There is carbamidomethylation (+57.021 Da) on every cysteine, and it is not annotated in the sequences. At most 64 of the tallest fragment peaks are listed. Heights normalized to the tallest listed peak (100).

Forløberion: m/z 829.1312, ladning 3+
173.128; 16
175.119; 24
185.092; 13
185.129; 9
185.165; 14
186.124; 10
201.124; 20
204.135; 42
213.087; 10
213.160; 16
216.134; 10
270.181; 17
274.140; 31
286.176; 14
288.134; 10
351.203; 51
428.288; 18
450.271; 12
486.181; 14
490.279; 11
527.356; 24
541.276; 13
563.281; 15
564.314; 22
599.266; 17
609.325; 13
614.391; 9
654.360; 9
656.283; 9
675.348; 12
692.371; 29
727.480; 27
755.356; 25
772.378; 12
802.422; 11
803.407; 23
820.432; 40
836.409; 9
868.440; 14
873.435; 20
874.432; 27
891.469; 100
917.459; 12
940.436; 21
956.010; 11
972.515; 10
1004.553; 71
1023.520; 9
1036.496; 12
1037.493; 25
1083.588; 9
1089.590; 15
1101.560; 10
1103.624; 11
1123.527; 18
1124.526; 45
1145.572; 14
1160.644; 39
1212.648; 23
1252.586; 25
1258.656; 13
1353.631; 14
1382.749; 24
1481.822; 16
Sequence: SKVIVSLPDGSELGVIAQQNVFGK - 99%
Share of listed intensity explained: 58% | Source protein: DUF2510 domain-containing protein (FRAAL4219, Q0RI11) | Protein positions: 191-214 | Taxon: Frankia alni | Measured neutral mass: 2484.372 Da | Residues the ladder does not order: S1-K2, V3-I4, L7-E12, G23-K24
Peak identities: int(SL-CO) (173.13) | int(PD-CO) (185.09) | int(IA) (185.13) | int(VI-CO) (185.17) | y(2)-H2O+ (186.12) | int(SL) (201.12) | y(2)+ (204.14) | int(PD) (213.09) | int(VI) (213.16) | b(2)+ (216.13) | int(LGV) (270.18) | y(3)+ (351.20) | b(4)+ (428.29) | y(4)+ (450.27) | int(PDGSE) (486.18) | b(10)-NH3++ (490.28) | b(5)+ (527.36) | y(5)+ (564.31) | int(PDGSEL) (599.27) | b(6)+ (614.39) | b(13)-H2O++ (654.36) | y(6)-NH3+ (675.35) | y(6)+ (692.37) | y(7)-NH3+ (803.41) | y(7)+ (820.43) | y(8)+ (891.47) | y(9)+ (1004.55) | y(10)+ (1103.62) | y(11)+ (1160.64) | b(12)+ (1212.65) | b(14)+ (1382.75) | b(15)+ (1481.82)

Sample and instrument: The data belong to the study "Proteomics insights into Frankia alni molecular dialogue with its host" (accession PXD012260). The sample was sourced from Frankia alni ACN14a. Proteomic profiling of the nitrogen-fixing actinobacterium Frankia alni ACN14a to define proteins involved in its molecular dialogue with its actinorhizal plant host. Sample conditions: strain: ACN14a. Protein cleavage by trypsin. Measured on Q Exactive.